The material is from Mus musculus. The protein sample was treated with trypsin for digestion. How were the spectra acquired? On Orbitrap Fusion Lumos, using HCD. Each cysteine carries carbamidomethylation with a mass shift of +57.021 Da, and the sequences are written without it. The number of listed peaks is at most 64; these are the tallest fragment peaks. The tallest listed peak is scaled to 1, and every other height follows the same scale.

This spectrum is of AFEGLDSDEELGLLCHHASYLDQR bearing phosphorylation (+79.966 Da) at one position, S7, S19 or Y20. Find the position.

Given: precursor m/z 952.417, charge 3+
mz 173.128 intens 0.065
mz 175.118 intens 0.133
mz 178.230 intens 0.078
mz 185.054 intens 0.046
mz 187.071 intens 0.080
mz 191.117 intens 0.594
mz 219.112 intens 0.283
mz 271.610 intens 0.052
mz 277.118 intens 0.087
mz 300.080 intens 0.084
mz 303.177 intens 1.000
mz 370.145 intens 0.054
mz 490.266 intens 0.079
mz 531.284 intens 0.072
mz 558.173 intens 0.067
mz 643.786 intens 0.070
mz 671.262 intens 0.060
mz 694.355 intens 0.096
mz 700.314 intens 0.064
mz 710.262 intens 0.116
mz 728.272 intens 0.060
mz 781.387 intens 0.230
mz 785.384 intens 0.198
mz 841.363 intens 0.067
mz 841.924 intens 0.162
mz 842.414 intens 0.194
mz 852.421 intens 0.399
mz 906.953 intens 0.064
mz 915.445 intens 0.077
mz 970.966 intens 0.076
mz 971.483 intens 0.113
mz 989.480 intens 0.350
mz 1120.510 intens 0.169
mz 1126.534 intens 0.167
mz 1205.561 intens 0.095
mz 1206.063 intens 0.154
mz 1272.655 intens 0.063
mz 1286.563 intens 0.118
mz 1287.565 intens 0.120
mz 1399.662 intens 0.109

y6+ at 781.387, y7+ at 852.421 and y8+ at 989.480 can be explained by S7 but not by S19. Fits S7, not Y20: y6+ at 781.387, y7+ at 852.421 and y8+ at 989.480. Position of the modification: S7. Written out: AFEGLDS(ph)DEELGLLCHHASYLDQR.

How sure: almost certain, 99%
Peak identities: y1+ at 175.12 | int EG at 187.07 | a2+ at 191.12 | b2+ at 219.11 | int FE at 277.12 | y2+ at 303.18 | y4+ at 531.28 | y10++ at 643.79 | y5+ at 694.36 | y6+ at 781.39 | y13++ at 785.38 | y14++ at 841.92 | y7+ at 852.42 | y16++ at 970.97 | y8-H2O+ at 971.48 | y8+ at 989.48 | y19-H3PO4++ at 1120.51 | y9+ at 1126.53 | y21-H3PO4++ at 1205.56 | y21-H3PO4++ isotope at 1206.06 | y10+ at 1286.56 | y10+ isotope at 1287.57 | y11+ at 1399.66